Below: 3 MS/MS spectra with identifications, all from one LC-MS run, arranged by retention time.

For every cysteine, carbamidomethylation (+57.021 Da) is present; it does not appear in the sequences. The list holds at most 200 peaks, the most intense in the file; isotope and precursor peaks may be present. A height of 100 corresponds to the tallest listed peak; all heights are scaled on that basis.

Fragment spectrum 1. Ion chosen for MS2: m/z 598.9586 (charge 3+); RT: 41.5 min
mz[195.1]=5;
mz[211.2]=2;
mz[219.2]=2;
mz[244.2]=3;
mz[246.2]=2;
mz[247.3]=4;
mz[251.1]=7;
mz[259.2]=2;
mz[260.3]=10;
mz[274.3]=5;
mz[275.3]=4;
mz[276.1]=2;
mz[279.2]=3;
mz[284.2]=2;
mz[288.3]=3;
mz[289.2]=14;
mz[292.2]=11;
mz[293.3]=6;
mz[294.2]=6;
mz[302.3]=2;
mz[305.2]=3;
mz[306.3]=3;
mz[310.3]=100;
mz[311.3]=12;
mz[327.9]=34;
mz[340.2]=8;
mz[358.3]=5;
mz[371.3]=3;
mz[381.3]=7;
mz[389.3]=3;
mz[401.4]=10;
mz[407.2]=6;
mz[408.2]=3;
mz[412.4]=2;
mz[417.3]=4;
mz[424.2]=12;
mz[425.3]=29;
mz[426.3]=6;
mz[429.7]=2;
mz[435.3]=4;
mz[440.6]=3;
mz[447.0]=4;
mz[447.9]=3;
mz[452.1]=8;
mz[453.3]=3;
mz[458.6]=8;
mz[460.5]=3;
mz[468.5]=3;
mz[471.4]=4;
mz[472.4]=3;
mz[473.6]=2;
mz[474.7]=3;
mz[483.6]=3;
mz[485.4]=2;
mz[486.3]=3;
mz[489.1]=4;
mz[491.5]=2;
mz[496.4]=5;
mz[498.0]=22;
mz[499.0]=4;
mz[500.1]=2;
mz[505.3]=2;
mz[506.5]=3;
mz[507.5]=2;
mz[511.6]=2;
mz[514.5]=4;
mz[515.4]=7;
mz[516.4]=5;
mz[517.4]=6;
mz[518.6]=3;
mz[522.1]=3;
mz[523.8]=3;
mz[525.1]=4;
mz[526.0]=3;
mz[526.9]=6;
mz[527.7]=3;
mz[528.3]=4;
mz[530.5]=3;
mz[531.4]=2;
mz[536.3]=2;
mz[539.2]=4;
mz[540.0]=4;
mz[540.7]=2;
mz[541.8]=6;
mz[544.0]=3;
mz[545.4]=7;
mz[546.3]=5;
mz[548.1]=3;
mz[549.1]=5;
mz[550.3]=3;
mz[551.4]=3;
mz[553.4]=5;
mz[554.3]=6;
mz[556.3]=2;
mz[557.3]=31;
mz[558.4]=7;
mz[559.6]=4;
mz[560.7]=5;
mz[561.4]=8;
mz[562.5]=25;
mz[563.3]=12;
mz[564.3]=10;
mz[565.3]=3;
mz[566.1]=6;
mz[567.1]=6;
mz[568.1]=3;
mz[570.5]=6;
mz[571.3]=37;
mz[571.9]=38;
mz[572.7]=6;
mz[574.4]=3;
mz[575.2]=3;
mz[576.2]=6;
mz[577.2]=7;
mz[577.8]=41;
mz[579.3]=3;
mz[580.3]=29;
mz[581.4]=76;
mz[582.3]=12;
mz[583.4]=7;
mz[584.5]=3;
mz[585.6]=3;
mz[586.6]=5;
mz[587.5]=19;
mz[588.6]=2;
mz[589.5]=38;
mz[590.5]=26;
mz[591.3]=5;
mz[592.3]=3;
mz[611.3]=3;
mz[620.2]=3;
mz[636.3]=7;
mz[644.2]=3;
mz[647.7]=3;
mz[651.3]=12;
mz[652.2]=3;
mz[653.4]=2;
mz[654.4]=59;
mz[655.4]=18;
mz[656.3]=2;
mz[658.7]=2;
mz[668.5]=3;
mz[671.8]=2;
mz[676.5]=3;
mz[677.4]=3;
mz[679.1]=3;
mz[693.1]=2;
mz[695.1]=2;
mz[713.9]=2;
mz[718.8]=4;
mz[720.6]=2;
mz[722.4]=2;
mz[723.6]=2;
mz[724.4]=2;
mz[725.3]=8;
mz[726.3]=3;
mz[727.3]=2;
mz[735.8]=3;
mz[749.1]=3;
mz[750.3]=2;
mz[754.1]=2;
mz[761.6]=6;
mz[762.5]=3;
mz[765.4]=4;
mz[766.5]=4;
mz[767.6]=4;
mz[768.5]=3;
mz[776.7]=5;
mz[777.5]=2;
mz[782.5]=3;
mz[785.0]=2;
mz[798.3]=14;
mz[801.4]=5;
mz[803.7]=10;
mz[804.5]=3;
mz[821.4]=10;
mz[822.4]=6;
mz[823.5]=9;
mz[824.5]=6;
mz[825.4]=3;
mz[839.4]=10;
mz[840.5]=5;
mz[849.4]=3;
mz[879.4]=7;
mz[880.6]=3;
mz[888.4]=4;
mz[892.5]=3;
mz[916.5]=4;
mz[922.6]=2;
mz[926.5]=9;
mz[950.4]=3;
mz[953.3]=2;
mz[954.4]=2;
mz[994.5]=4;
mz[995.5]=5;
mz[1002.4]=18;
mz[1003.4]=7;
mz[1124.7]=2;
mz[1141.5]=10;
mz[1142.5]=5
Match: IIHQCLNDM[Oxidation]PPGEVR - firm
Mods: oxidation on M9
Elemental formula: C75H123N23O24S2
Matched intensity: 19%
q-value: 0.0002
Precursor neutral mass: 1793.854 Da
Peak annotations:
327.9 y6^2+
401.4 y7^2+
498.0 b8^2+
557.3 y5
558.4 y5 M+1
562.5 b9-18^2+
571.3 b9^2+
654.4 y6
655.4 y6 M+1
765.4 b6
801.4 y7
994.5 b8
1141.5 b9
1142.5 b9 M+1

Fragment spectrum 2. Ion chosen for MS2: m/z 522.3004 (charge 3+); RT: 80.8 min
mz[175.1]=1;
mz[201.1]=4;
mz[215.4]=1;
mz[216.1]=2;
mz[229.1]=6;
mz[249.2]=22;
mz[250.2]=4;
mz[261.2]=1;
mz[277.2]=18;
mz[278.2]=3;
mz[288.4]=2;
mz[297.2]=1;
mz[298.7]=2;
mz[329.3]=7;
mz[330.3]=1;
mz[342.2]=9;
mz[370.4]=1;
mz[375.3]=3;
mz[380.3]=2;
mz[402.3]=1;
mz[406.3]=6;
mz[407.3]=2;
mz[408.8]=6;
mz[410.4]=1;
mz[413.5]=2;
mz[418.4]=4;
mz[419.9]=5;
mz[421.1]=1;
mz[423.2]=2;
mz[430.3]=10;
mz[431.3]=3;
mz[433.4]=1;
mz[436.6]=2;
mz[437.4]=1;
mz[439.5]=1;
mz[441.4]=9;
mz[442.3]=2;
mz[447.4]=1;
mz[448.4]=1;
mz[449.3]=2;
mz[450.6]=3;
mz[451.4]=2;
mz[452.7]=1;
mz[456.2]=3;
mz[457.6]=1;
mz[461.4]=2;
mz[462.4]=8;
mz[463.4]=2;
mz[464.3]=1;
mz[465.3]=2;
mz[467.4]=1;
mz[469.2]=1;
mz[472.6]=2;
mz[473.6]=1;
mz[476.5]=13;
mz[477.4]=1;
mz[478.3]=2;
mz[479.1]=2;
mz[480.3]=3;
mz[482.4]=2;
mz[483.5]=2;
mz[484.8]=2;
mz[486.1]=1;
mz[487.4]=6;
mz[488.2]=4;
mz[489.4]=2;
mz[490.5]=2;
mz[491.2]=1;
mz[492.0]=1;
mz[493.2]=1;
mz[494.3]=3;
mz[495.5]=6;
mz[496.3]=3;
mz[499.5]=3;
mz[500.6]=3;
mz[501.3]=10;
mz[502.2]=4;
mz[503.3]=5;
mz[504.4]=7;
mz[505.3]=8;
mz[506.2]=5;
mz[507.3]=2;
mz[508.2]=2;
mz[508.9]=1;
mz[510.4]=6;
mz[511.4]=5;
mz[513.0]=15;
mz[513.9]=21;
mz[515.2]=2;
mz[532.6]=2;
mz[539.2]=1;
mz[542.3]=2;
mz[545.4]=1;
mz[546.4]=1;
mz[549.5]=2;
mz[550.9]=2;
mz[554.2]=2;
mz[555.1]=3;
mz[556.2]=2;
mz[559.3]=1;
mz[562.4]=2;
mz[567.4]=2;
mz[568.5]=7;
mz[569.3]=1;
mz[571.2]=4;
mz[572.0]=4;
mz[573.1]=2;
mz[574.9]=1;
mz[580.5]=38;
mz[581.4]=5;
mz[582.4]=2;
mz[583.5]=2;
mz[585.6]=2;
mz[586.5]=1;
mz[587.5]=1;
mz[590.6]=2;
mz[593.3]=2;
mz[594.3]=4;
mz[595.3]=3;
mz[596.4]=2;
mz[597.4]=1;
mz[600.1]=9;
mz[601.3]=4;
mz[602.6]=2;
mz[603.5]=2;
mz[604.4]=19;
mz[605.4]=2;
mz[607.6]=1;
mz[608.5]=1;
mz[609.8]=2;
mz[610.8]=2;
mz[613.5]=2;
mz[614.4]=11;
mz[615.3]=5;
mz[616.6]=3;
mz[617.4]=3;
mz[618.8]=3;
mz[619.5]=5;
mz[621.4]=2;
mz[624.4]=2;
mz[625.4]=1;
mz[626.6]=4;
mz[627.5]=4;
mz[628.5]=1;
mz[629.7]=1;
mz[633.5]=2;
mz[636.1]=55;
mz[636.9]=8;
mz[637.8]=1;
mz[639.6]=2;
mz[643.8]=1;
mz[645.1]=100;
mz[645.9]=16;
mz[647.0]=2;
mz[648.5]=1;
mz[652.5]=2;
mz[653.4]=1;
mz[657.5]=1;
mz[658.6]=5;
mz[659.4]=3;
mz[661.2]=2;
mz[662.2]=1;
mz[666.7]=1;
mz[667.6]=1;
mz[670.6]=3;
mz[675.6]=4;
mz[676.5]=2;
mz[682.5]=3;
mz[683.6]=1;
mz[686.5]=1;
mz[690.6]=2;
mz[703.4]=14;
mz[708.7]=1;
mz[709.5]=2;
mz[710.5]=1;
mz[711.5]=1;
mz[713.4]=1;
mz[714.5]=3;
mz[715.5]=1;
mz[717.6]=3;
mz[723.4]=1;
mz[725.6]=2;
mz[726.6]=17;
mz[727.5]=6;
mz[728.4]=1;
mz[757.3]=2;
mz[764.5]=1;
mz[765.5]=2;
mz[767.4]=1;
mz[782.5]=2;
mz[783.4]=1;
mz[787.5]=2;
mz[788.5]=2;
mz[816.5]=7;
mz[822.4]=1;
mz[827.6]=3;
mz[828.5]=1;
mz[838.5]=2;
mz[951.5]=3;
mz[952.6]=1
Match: LYEPVHVIIATPGR - firm
Mods: none
Elemental formula: C73H117N19O19
Matched intensity: 39%
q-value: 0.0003
Precursor neutral mass: 1563.879 Da
Peak annotations:
249.2 a2
277.2 b2
329.3 y3
406.3 b3
407.3 b3 M+1
430.3 y4
431.3 y4 M+1
476.5 b8^2+
501.3 y5
502.2 y5 M+1
503.3 b4
580.5 y11^2+
614.4 y6
615.3 y6 M+1
636.1 y12-18^2+
645.1 y12^2+
726.6 y13^2+
951.5 b8
952.6 b8 M+1

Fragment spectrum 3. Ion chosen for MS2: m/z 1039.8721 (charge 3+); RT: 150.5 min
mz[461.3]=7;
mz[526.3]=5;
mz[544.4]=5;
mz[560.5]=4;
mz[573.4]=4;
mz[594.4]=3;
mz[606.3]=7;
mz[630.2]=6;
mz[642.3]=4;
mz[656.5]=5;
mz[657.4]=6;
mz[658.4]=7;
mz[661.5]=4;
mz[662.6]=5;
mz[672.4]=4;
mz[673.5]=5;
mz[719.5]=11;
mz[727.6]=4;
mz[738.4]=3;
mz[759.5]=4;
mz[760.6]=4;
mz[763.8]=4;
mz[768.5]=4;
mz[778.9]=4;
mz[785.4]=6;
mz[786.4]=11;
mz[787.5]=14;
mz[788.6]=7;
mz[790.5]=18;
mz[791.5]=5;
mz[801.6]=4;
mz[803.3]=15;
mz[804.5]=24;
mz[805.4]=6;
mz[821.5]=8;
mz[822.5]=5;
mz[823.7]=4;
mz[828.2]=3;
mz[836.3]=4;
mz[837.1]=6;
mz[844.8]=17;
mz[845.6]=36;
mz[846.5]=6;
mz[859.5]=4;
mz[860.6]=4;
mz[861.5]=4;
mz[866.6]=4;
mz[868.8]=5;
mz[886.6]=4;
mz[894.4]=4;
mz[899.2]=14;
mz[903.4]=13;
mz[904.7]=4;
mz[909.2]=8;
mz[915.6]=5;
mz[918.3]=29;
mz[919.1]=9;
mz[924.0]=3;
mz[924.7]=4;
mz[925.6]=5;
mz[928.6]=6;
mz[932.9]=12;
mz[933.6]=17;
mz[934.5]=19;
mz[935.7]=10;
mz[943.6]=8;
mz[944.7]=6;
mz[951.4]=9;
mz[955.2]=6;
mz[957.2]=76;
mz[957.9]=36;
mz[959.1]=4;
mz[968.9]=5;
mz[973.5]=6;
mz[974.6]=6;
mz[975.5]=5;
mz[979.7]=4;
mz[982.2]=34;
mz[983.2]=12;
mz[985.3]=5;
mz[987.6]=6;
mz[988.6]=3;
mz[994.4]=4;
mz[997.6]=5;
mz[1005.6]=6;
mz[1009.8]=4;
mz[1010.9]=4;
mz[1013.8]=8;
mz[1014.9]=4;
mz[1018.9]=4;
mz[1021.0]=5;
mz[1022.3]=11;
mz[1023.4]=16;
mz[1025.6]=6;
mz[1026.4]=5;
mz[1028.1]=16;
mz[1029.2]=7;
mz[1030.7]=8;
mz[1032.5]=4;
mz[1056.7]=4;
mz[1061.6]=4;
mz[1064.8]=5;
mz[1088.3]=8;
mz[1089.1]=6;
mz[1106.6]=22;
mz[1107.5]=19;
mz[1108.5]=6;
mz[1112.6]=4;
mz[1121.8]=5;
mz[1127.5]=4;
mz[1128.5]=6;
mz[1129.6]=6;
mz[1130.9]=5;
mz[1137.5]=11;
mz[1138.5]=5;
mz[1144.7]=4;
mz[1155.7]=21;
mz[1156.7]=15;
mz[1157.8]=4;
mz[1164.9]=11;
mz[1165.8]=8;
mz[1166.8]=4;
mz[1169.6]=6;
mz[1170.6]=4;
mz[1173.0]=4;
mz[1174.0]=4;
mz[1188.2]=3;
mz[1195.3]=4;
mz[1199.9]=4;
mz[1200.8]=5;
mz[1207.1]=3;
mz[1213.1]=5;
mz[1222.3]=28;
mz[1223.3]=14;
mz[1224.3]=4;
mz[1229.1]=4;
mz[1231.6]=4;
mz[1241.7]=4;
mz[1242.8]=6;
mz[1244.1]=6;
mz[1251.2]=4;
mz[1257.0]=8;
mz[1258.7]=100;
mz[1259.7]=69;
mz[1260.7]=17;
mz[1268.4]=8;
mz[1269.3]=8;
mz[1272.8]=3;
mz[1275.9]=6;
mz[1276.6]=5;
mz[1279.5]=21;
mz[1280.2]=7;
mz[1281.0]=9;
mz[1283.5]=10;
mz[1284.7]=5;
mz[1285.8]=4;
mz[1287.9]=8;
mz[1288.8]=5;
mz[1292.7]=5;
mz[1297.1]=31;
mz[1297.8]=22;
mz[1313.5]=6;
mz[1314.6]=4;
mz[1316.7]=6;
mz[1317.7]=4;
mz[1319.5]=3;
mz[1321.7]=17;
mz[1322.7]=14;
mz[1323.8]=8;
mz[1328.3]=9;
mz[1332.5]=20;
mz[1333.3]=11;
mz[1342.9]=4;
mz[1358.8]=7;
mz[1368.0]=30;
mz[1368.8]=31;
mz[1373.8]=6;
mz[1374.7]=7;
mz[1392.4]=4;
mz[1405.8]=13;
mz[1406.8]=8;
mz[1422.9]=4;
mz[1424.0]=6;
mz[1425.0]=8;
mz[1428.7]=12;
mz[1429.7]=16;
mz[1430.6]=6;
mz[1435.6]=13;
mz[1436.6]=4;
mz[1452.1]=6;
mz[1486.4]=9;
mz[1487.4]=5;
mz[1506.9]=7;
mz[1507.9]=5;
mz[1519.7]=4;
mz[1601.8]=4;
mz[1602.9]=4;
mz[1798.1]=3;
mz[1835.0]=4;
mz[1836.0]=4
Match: AGAAIAAGCTVVLKPAEDTPYSALALCDLAK - firm
Mods: only the fixed ones
Elemental formula: C136H225N35O44S2
Matched intensity: 20%
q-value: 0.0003
Precursor neutral mass: 3116.594 Da
Peak annotations:
526.3 b7
606.3 y5
719.5 y6
790.5 y7
791.5 y7 M+1
899.2 b19^2+
903.4 y8
918.3 y17^2+
943.6 b11
944.7 b11 M+1
982.2 y18^2+
1061.6 y10
1088.3 y20^2+
1137.5 y21^2+ or b13-18
1155.7 b13
1156.7 b13 M+1
1164.9 b24^2+
1287.9 y24-18^2+
1297.1 y24^2+
1321.7 y12
1322.7 y12 M+1
1332.5 y25^2+
1368.0 y26^2+
1405.8 y13-17
1406.8 y13-17 M+1
1486.4 b30^2+ or y29-18^2+
1835.0 y17
1836.0 y17 M+1

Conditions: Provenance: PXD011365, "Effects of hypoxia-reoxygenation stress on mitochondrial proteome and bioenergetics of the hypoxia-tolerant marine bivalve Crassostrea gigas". This sample is of Magallana gigas origin. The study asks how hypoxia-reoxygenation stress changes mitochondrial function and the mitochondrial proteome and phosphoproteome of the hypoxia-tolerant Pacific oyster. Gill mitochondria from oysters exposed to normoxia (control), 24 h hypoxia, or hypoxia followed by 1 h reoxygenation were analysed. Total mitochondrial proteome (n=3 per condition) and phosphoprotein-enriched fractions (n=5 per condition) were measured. The sample: material: gill mitochondria; extract: phosphoprotein-enriched mitochondrial proteins. Proteins were subjected to digestion with trypsin. Frag. method: CID. Fragment tolerance: 0.5 m/z.